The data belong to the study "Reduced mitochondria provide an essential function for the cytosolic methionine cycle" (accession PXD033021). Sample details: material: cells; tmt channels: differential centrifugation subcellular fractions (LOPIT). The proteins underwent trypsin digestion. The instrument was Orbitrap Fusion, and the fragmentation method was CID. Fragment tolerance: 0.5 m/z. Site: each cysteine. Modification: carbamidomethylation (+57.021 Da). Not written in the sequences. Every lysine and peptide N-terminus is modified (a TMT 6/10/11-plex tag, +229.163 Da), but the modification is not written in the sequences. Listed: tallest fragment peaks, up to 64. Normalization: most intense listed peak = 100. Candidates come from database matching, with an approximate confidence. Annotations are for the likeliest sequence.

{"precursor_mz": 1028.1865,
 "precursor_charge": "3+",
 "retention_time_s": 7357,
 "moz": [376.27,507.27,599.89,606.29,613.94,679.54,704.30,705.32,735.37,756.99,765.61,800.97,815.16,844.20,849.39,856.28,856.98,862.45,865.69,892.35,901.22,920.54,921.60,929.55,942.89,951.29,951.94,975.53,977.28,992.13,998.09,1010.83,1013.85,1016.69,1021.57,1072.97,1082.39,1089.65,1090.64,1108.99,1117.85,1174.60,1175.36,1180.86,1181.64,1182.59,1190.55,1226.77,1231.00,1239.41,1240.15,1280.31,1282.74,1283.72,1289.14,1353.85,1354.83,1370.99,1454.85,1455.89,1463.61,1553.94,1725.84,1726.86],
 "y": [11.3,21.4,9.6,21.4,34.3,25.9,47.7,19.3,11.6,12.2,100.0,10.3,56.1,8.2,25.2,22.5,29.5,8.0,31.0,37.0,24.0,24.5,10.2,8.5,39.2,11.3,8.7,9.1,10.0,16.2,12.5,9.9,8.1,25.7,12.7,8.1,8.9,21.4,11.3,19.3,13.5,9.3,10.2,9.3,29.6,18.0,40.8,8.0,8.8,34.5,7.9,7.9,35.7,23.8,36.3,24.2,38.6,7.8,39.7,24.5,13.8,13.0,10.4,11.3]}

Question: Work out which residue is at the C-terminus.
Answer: K, lysine.

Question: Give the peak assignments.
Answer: 376.27 y1, 507.27 y2, 606.29 y3, 735.37 y4, 849.39 y5, 920.54 y6, 1021.57 y7, 1181.64 y8, 1282.74 y9, 1353.85 y10, 1454.85 y11, 1553.94 y12, 1725.84 y14, 1190.55 y20++, 1370.99 y23++, 704.30 b4, 862.45 b6, 975.53 b7, 1089.65 b8, 1226.77 b9, 613.94 b9++, 679.54 b10++, 765.61 b12++, 815.16 b13++, 865.69 b14++, 901.22 b15++, 951.94 b16++, 1082.39 b18++, 1117.85 b19++, 1174.60 b20++, 1239.41 b21++, 705.32 b4 isotope, 921.60 y6 isotope, 1090.64 b8 isotope, 1182.59 y8 isotope, 1283.72 y9 isotope, 1455.89 y11 isotope, 1726.86 y14 isotope

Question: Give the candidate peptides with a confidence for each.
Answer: IFVDGTLNHMGDVTATCTANEVMK
How sure: 0.99

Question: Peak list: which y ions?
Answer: y1, y2, y3, y4, y5, y6, y7, y8, y9, y10, y11, y12, y14, y20 and y23.